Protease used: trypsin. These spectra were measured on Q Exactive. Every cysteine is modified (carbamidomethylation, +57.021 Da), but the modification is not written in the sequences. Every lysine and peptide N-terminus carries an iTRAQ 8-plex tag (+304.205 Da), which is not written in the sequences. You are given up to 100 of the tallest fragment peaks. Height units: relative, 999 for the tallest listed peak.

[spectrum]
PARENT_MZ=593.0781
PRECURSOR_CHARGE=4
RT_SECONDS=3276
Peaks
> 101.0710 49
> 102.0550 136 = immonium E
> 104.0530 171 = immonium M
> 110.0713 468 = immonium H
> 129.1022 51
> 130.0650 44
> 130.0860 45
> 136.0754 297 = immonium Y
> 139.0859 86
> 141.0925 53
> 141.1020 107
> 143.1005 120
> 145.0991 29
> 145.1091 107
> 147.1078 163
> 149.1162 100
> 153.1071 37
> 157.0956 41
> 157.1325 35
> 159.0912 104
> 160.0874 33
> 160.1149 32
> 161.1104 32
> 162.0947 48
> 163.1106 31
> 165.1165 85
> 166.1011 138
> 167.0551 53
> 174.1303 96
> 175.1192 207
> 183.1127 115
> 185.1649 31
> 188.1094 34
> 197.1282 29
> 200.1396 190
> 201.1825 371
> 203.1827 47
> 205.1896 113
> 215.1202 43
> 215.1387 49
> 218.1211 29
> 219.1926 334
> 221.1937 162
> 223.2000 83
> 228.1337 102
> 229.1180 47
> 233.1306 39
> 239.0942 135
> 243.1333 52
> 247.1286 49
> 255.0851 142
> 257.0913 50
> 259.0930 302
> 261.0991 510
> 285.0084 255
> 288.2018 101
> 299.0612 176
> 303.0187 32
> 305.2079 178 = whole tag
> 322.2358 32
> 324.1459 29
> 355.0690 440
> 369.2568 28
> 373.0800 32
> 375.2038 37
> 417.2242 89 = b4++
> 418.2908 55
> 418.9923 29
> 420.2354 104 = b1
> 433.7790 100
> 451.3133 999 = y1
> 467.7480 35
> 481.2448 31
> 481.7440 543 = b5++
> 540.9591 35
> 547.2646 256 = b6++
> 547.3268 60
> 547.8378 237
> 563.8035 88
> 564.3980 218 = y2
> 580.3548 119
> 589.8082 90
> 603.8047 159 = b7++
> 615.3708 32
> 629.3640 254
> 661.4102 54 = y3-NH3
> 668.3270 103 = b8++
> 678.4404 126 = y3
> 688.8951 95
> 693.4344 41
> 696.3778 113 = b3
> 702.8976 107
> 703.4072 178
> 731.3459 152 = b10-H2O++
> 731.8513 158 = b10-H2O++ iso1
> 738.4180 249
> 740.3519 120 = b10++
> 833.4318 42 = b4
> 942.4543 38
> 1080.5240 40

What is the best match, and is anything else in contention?
#1 DLYHEMIESGVINLK: 0.99

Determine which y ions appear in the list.
y1, y2 and y3.

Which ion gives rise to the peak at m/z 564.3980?
What appears at m/z 564.3980 is y2, namely the last 2 residues (LK), charge 1+.

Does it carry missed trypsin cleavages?
None present.